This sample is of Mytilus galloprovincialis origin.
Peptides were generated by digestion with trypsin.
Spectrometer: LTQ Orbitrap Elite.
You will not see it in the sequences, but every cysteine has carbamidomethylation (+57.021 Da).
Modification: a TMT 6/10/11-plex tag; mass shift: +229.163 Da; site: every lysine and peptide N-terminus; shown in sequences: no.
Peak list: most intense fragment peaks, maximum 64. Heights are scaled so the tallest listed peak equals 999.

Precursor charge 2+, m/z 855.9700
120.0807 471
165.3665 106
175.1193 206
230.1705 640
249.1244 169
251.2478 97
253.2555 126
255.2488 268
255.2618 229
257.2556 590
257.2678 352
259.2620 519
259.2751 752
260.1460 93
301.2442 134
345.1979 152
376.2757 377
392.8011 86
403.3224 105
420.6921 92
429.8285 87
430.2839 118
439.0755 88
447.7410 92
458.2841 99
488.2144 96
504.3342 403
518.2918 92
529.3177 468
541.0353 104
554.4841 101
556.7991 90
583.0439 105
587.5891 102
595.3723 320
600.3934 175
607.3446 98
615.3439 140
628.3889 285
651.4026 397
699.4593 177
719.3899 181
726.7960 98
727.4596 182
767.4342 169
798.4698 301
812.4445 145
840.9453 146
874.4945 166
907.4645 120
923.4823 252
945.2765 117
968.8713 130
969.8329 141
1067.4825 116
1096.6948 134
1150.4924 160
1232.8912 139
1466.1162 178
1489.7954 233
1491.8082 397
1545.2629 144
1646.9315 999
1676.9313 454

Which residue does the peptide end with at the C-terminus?
R (arginine).

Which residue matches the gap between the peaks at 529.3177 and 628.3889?
The gap is 99.0712, which matches valine (V), residue mass 99.0684.

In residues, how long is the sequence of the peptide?
It contains 13 residues.

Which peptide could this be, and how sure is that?
1) DLAVVM(+15.99)FETATLR [confident]

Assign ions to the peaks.
y1+ 175.12; b1+ 345.20; b2+ 458.28; b3+ 529.32; b4+ 628.39; b5+ 727.46; b6+ 874.49; a2+ 430.28; a4+ 600.39; a5+ 699.46; Imm-F 120.08; tag ion 230.17

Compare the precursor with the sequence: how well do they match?
The calculated m/z is 855.9685, so the error is +1.7 ppm.